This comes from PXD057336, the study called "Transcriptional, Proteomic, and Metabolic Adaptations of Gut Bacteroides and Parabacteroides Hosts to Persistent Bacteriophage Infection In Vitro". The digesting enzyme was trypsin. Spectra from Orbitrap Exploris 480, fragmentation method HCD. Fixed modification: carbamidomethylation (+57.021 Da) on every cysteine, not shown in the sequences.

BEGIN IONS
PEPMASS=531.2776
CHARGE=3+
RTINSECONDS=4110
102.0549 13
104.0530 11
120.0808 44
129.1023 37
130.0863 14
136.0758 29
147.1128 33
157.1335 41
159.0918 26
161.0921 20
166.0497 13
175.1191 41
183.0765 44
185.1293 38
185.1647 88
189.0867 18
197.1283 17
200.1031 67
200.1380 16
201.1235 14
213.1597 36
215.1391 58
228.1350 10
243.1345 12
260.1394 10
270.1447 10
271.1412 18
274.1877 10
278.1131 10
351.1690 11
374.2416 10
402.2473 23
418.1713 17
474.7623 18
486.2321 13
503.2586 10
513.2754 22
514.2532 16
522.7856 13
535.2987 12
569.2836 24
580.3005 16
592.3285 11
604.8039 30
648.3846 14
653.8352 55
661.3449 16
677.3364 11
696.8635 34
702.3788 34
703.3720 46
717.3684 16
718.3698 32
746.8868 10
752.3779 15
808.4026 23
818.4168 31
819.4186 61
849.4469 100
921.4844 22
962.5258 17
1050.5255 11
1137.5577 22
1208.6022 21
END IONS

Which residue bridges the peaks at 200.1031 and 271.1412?
Delta = 71.0381; match: alanine (A) (residue mass 71.0371).

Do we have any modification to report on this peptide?
Negative.

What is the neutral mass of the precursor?
1590.811 Da = 3 × (m/z − 1.00728).

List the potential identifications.
AQALASELTDKWMK
Probability correct: 99%

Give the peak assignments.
[(102.0549, "imm. E"), (104.0530, "imm. M"), (129.1023, "y1-H2O"), (130.0863, "y1-NH3"), (147.1128, "y1"), (159.0918, "imm. W"), (183.0765, "b2-NH3"), (200.1031, "b2"), (271.1412, "b3"), (569.2836, "y9(2+)"), (592.3285, "y4"), (604.8039, "y10(2+)"), (661.3449, "y11(2+)"), (696.8635, "y12(2+)"), (752.3779, "y13-NH3(2+)"), (808.4026, "y6"), (921.4844, "y7"), (1050.5255, "y8"), (1137.5577, "y9"), (1208.6022, "y10")]
Further peaks fit a co-eluting peptide: VLFNDVNLK, 2+, precursor 531.30. Ions: b2 213.1597, y3 374.2416, y6 702.3788, y7 849.4469, y8 962.5258